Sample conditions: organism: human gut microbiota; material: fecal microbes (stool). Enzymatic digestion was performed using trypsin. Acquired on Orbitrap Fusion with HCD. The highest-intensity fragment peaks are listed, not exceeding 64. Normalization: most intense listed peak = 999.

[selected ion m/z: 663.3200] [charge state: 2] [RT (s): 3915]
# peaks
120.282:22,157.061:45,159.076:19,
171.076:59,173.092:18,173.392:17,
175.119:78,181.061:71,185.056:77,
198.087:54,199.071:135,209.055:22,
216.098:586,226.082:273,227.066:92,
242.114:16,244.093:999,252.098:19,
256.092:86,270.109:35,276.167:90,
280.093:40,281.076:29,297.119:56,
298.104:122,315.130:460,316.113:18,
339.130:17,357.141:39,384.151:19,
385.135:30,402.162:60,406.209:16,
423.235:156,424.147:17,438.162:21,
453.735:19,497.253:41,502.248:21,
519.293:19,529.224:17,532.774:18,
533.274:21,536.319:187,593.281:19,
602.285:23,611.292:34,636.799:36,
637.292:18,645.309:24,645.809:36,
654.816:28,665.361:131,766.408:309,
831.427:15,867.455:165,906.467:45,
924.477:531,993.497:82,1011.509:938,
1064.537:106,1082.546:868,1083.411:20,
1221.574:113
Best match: NEASGTTELFTR
Conf.: 99%
Other possibilities: none
Formula: C55H88N16O22
Calculated mass: 1324.6259 Da
Precursor error: -0.3 ppm
Matched intensity: 84%
Bond coverage: 10 of 11
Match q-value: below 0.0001
Measured neutral mass: 1324.625 Da
Stretches of unproven order: N1-E2
Fragment matches:
y1 175.119
y2 276.167
y3 423.235
y4 536.319
y5 665.361
y6 766.408
y7 867.455
y8 924.477
y9 1011.509
y10 1082.546
b2 244.093
b3 315.130
b4 402.162
y3-NH3 406.209
y4-NH3 519.293
y8-H2O 906.467
y8-H2O^2 453.735
y9-H2O 993.497
y9-H2O^2 497.253
y10-H2O 1064.537
y10-H2O^2 532.774
b2-H2O 226.082
b2-NH3 227.066
b3-H2O 297.119
b3-NH3 298.104
b4-H2O 384.151
b4-NH3 385.135
a2 216.098
int. AS 159.076
y10-H2O^2+i 533.274